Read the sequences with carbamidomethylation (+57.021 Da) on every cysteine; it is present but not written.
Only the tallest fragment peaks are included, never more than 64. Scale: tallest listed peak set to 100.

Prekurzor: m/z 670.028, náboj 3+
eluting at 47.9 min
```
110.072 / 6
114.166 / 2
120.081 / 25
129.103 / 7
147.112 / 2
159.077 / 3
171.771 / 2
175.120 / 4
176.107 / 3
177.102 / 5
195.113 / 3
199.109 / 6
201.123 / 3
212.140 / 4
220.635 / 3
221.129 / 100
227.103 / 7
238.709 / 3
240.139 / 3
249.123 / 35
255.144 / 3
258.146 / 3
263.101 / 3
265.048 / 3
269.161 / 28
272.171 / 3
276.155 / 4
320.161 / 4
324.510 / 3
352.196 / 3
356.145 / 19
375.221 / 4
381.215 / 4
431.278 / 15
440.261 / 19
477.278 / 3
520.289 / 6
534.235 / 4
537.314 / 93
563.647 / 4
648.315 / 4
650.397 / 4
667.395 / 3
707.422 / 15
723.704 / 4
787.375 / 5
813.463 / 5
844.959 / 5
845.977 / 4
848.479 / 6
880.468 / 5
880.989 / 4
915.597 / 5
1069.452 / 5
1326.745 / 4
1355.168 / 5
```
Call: [+42.0106]-DNNLLGRFELSGIPPAPR
Probability: 90%
Formula: C89H142N26O27; Explained intensity: 39%; Bond coverage: 6 of 17; Observed mass: 2007.062 Da; Stretches of unproven order: D1-S11, P15-A16
Peak annotations: 120.081 F immonium, 175.120 y1, 220.635 y4++, 255.144 y2-NH3, 258.146 int LSG, 269.161 y5++, 272.171 y2, 440.261 y4, 520.289 y5-NH3, 537.314 y5, 650.397 y6, 707.422 y7

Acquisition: Species of origin: Homo sapiens. The proteins underwent trypsin digestion. Peptides were fragmented with HCD.